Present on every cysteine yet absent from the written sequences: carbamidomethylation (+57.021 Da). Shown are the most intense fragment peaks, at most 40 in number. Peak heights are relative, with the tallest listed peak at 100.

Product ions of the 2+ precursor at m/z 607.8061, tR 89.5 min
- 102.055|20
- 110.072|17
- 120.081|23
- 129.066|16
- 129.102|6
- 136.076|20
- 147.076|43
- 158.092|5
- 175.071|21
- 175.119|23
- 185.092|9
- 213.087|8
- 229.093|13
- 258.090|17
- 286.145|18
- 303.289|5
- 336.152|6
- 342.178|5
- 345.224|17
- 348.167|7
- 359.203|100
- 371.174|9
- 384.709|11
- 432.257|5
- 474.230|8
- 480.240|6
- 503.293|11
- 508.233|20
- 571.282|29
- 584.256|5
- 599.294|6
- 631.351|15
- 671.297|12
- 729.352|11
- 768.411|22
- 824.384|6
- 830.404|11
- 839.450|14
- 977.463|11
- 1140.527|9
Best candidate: GGNFAHQASVAR (99%)
PTMs: none
Elemental formula: C51H79N19O16
Theoretical neutral mass: 1213.5952 Da
Precursor error: +2.0 ppm
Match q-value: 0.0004
From protein: Tripeptidyl-peptidase 1 (TPP1, O14773)
Position in protein: 248-259
Protein's organism: Homo sapiens
Assignments:
175.119 → y1 +R
345.224 → y3 +VA
432.257 → y4 +S
503.293 → y5 +A
631.351 → y6 +Q
768.411 → y7 +H
384.709 → y7++
839.450 → y8 +A
229.093 → b3 +GGN
584.256 → b6 +FAH
158.092 → y1-NH3
599.294 → prec-NH3++
110.072 → imm. H
120.081 → imm. F

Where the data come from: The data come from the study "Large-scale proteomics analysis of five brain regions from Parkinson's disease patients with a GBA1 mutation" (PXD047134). Sample: Homo sapiens. Recorded for this sample: material: brain tissue; clinical group: control. Proteins were proteolysed with trypsin. The mass spectrometer used was Q Exactive HF, with HCD as the fragmentation method.